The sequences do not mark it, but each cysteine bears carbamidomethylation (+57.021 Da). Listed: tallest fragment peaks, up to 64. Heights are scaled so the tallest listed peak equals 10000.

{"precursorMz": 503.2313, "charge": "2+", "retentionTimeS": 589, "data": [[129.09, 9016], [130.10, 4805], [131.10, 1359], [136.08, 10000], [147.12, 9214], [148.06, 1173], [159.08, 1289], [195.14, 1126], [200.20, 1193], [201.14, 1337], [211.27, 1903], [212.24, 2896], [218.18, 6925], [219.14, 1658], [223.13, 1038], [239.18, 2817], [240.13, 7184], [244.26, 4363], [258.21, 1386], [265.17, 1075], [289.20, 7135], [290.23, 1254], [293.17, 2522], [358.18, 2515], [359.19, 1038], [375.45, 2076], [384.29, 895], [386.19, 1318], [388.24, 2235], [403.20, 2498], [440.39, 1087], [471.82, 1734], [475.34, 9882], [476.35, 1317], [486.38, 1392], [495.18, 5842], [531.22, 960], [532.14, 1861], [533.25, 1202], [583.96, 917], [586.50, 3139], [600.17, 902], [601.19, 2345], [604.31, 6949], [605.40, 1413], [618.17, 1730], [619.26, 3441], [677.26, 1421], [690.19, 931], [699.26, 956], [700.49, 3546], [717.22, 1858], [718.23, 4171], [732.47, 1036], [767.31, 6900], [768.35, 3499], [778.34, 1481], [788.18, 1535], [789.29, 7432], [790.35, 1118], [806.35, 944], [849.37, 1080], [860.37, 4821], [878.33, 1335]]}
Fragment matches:
| m/z | ion |
|---|---|
| 475.34 | y3 |
| 604.31 | y4 |
| 289.20 | b2 |
| 531.22 | b4 |
| 384.29 | b3-18 |
| 136.08 | Y immonium |
| 476.35 | y3 iso1 |
| 605.40 | y4 iso1 |
ID: QCIEHYR (45%); or something unlisted (55%)
Precursor neutral mass: 1004.448 Da

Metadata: Species in the dataset: Homo sapiens and Human coronavirus OC43. Experimental condition: strain: HEK293; material: cells. The protease used was trypsin. The peptide ions were fragmented by HCD; the mass spectrometer was Orbitrap Fusion Lumos. Fragment masses are of low resolution, good to about 0.5 m/z.